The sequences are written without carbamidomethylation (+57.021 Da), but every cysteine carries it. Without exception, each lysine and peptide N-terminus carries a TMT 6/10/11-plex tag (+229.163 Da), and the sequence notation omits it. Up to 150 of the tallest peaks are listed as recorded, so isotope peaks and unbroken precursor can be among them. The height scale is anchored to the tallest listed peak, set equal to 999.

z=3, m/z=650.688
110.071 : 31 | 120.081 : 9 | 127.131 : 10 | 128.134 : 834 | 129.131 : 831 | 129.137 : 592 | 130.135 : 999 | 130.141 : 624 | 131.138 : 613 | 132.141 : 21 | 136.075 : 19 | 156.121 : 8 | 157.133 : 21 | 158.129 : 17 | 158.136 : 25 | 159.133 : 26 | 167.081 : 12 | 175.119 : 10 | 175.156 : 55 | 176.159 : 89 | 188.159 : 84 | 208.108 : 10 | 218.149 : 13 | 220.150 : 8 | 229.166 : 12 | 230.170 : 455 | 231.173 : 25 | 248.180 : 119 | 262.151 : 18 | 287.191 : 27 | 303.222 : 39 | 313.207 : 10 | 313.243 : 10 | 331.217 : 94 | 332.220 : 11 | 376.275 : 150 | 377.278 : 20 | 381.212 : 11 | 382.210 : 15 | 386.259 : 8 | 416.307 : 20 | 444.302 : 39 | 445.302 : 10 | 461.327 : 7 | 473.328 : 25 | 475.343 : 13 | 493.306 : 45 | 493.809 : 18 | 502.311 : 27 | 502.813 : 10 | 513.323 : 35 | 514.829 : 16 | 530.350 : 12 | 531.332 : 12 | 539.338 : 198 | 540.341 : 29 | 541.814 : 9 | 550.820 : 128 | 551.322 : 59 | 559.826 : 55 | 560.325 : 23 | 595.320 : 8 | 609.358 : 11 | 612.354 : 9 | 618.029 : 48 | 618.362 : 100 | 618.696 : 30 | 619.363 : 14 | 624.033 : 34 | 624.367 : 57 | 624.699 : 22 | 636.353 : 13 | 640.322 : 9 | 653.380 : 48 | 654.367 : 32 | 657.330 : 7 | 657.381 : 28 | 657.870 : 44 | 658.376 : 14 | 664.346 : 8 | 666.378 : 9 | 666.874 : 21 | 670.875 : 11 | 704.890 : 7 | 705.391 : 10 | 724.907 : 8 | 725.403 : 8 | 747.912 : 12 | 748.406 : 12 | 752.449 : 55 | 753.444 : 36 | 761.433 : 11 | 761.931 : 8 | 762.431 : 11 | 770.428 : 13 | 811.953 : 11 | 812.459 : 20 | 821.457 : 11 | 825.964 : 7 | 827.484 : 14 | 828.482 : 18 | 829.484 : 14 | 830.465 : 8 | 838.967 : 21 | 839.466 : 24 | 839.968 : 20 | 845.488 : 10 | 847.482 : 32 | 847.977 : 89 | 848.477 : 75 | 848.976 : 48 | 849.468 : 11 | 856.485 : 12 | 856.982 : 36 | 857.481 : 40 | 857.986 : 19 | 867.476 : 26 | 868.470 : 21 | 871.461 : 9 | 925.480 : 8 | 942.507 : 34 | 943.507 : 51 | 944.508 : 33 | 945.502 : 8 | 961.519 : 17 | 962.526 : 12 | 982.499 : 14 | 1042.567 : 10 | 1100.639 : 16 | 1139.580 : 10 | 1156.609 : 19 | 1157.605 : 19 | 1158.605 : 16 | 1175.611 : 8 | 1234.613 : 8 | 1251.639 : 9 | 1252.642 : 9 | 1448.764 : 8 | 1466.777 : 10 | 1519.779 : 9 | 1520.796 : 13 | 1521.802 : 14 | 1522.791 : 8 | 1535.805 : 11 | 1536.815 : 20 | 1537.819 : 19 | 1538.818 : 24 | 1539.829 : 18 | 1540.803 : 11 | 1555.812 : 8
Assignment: TLS[Phospho]KDDVNYK, 99%
Modifications: phosphorylation on S3
Calculated mass: 1949.0479 Da
Cleavages seen: 8 of 9
Neutral mass: 1949.042 Da
Order not shown by the fragments: S3-K4
Peak assignments:
reporter: 130.135
reporter: 128.134
reporter: 129.131
reporter: 130.141
reporter: 131.138
reporter: 129.137
intact tag: 230.170
y2: 539.338
y1: 376.275
b6-H3PO4 2+: 550.820
precursor-H3PO4 3+ 13C: 618.362
b1: 331.217
b6-H3PO4 2+ 13C: 551.322
y4: 752.449
precursor-H3PO4 3+: 618.029
y3: 653.380
b5-H3PO4 2+: 493.306
a1: 303.222
b2: 444.302
b3-H3PO4: 513.323
precursor-H3PO4 3+ 13C2: 618.696
y2 13C: 540.341
b8-H3PO4 2+: 657.381
y5: 867.476
intact tag 13C: 231.173
reporter 13C: 132.141
a2: 416.307
y1 13C: 377.278
Imm-Y: 136.075
b5-H3PO4 2+ 13C: 493.809
b6-H3PO4: 1100.639
y6: 982.499
y3-NH3: 636.353
y9-H3PO4 2+ 13C2: 762.431
y9-H3PO4 2+: 761.433
b1 13C: 332.220
y8-H3PO4 2+ 13C: 705.391
b2 13C: 445.302
reporter: 127.131
y9-H3PO4 2+ 13C: 761.931
y8-H3PO4 2+: 704.890

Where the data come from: The sample material stems from Homo sapiens. Conditions of this sample: strain: KKU-213; material: biliary tract cancer cells; extract: IMAC phosphopeptide enrichment. Protein cleavage by trypsin. MS instrument: Q Exactive.